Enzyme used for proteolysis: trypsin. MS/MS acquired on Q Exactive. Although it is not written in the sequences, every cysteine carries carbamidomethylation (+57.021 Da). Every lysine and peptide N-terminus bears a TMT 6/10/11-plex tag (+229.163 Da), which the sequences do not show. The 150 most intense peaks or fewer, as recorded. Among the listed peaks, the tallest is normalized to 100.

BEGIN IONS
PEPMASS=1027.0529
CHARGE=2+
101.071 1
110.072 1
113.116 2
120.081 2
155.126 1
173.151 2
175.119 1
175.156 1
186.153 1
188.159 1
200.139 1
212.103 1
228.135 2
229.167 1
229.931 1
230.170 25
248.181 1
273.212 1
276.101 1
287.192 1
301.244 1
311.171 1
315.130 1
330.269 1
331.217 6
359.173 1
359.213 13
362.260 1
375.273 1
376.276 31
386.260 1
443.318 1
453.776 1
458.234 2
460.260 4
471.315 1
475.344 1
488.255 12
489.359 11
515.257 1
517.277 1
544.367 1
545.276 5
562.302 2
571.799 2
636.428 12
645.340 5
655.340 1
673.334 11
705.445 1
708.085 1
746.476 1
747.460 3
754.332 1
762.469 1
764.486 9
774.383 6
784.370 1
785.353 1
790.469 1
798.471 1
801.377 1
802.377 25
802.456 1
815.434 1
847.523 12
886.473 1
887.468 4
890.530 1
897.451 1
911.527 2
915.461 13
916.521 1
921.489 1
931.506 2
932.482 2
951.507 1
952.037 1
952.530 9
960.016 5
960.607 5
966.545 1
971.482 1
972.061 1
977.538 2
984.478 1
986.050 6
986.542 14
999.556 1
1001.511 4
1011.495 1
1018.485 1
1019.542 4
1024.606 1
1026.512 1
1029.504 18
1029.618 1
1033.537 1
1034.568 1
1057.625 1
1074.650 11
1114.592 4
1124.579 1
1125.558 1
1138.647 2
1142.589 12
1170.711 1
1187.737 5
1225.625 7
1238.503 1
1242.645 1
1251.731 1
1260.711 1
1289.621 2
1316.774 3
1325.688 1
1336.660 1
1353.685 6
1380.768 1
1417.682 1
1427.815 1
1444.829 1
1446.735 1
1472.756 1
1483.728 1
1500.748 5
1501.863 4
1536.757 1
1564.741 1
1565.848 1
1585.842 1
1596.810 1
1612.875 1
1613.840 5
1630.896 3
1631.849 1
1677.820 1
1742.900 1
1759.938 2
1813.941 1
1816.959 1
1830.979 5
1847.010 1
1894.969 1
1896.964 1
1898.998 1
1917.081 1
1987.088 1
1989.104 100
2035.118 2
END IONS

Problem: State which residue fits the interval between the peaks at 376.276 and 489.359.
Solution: The residue matching the gap of 113.083 is leucine or isoleucine (L/I), residue mass 113.084.

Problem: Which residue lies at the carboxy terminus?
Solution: Lysine [K].

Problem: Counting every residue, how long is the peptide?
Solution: The peptide has 13 residues.

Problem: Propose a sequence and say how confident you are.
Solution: EEGQEINLM[Oxidation]QFIK
Confidence: almost certain
Next best: none

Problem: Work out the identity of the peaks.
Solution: y1 376.28, tag ion 230.17, b5 802.38, b7 1029.50, b6 915.46, b1 359.21, b2 488.26, b8 1142.59, y3 636.43, y5-CH4SO 847.52, y2 489.36, b4 673.33, y7-CH4SO 1074.65, y4 764.49, b9-CH4SO 1225.63, a5 774.38, b10-CH4SO 1353.69, a1 331.22, y8-CH4SO 1187.74, b11-CH4SO 1500.75, b12-CH4SO 1613.84, y6-CH4SO 960.61, a4 645.34, b3 545.28, y11-CH4SO 1501.86, a8 1114.59, a2 460.26, a7 1001.51, a6 887.47, y9-CH4SO 1316.77, y12-CH4SO 1630.90, y4-NH3 747.46, y7 1138.65, b9 1289.62, y5 911.53, Imm-F 120.08, b10 1417.68, b11 1564.74, y8 1251.73, b5-H2O 784.37, b12 1677.82, y4-H2O 746.48, b8-H2O 1124.58, b7-H2O 1011.50, internal EGQ 315.13, Imm-Q 101.07, y10-CH4SO 1444.83, y6 1024.61, a3 517.28, b6-H2O 897.45, b5-NH3 785.35, y11 1565.85, a11 1536.76, y9 1380.77, b8-NH3 1125.56